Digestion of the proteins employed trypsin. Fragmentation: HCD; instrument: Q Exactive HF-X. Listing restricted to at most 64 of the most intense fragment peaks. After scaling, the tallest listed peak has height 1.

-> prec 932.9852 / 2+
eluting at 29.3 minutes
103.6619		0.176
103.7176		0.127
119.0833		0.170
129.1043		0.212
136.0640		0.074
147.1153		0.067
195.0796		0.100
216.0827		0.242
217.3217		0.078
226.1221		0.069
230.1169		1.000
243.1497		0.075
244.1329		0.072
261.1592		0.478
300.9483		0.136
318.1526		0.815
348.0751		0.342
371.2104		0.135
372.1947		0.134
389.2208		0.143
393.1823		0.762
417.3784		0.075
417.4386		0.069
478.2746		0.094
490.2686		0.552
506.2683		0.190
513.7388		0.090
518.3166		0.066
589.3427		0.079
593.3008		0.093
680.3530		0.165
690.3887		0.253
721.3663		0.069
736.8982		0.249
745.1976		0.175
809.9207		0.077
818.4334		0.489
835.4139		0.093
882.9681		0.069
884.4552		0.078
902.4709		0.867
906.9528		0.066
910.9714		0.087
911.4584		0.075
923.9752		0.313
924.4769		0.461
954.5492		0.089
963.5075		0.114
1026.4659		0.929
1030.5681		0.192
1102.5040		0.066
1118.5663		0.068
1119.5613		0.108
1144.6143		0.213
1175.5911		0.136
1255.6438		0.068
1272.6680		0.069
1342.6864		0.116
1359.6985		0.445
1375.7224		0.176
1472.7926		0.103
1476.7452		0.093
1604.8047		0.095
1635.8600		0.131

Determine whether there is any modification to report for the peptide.
Modifications to report: none.

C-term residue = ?
The residue is lysine (K).

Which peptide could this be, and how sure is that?
1. TQYLSQNKPDTVTQNK	very strong, 99%

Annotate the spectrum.
y1-18 = 129.1043; y1 = 147.1153; b2 = 230.1169; y2-18 = 243.1497; y2-17 = 244.1329; y2 = 261.1592; y3-18 = 371.2104; y3-17 = 372.1947; y3 = 389.2208; b3 = 393.1823; a4 = 478.2746; y4 = 490.2686; b4 = 506.2683; y5 = 589.3427; b5 = 593.3008; y12(2+) = 680.3530; y6 = 690.3887; b6 = 721.3663; y13(2+) = 736.8982; y14-17(2+) = 809.9207; y14(2+) = 818.4334; b7 = 835.4139; y8-18 = 884.4552; y8 = 902.4709; p-18(2+) = 923.9752; p-17(2+) = 924.4769; b8 = 963.5075; y9 = 1030.5681; y10 = 1144.6143; b10 = 1175.5911; y11-17 = 1255.6438; y11 = 1272.6680; y12-17 = 1342.6864; y12 = 1359.6985; y13 = 1472.7926; b13 = 1476.7452; b14 = 1604.8047; y14 = 1635.8600

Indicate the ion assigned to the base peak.
The annotation at m/z 230.1169 is b2, which stands for the first 2 residues (TQ), charge 1+.